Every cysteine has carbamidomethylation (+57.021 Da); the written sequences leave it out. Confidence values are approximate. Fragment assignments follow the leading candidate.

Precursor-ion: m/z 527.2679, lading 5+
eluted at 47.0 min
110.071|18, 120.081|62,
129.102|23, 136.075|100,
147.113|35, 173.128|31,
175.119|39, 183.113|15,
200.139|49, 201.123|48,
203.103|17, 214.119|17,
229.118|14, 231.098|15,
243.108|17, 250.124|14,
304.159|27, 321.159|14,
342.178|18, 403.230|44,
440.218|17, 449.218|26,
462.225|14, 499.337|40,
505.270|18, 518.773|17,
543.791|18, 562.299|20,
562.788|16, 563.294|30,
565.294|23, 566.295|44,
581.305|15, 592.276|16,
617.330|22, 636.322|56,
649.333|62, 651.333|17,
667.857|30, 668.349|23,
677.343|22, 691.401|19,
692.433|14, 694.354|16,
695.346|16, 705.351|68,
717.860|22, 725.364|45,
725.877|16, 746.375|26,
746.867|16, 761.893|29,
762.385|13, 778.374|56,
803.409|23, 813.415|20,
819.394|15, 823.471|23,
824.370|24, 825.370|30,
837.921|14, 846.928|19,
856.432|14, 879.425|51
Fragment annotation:
y1 +R: 175.119
y2 +E: 304.159
y3 +V: 403.230
y4 +Y: 566.295
y5 +Q: 694.354
b12++: 705.351
b13++ +I: 761.893
b14-H2O++: 803.409
b15-H2O++: 846.928
immonium H: 110.071
immonium F: 120.081
immonium Y: 136.075
Best hit: LLRFQSSHHSTDITSLDQYVER
Match confidence: highly likely
Mods: none; Calculated mass: 2631.3041 Da; Error: -0.4 ppm; Matched intensity: 28%; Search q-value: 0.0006; Protein's organism: Mus musculus; Order taken from the database: L1-D12, T14-D17

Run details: Species in the dataset: Homo sapiens and Mus musculus. Sample details: strain: C57BL/6; material: cerebellum; genotype: wild type; extract: whole tissue lysate (8 M urea); method: Orbitrap Exploris 480. For digestion, trypsin was used. The fragmentation method was HCD.